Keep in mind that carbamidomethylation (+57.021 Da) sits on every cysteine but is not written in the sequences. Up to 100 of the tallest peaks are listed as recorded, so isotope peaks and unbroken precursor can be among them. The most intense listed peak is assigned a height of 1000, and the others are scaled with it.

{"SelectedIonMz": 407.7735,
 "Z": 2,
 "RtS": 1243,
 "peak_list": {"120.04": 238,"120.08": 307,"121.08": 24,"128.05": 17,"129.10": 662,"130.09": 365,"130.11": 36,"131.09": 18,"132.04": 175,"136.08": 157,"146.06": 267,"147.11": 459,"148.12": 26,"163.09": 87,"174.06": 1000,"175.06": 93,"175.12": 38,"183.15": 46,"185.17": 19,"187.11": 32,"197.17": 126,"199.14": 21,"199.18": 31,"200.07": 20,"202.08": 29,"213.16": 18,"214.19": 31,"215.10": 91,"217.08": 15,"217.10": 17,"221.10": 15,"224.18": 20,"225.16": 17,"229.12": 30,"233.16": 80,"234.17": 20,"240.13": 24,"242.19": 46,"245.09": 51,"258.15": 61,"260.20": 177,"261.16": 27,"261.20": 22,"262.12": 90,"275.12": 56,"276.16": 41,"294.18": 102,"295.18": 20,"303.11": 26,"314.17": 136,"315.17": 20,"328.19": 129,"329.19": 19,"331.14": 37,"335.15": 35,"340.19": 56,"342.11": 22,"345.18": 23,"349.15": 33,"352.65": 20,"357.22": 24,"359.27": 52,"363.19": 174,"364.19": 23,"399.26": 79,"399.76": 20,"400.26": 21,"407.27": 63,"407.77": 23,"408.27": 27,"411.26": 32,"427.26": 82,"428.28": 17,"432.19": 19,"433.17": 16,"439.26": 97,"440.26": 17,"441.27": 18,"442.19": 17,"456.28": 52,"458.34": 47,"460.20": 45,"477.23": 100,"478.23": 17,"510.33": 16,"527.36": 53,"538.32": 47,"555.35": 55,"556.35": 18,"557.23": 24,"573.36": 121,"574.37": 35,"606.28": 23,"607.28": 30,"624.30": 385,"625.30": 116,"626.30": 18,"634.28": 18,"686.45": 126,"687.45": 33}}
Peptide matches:
  KIDVVIK	99%
Modified residues: none
Molecular formula: C38H71N9O10
Mass error: +0.1 ppm
Explained intensity: 39%
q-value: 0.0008
Assigned peaks: y(1) at 147.11, y(2) at 260.20, y(3) at 359.27, y(4) at 458.34, y(5) at 573.36, y(6) at 686.45, b(2) at 242.19, b(3) at 357.22, b(4) at 456.28, b(5) at 555.35, y(1)-H2O at 129.10, y(1)-NH3 at 130.09, b(2)-H2O at 224.18, b(2)-NH3 at 225.16, b(3)-NH3 at 340.19, b(4)-NH3 at 439.26, b(5)-NH3 at 538.32, a(2) at 214.19, a(5) at 527.36, prec-NH3²⁺ at 399.26, prec²⁺ at 407.77, internal-DVV at 314.17, internal-IDV at 328.19, internal-IDVV at 427.26, y(1)-H2O M+1 at 130.11, y(1)-NH3 M+1 at 131.09, y(1) M+1 at 148.12, y(2) M+1 at 261.20, internal-DVV M+1 at 315.17, prec-NH3²⁺ M+1 at 399.76, b(4)-NH3 M+1 at 440.26, y(5) M+1 at 574.37, y(6) M+1 at 687.45

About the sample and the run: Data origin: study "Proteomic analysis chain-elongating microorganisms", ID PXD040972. Sample conditions: organism: Clostridium kluyveri-dominated enrichment culture; material: cell pellet; medium: mineral medium. Protein digestion was performed with trypsin. Instrument: Q Exactive (fragmentation by HCD).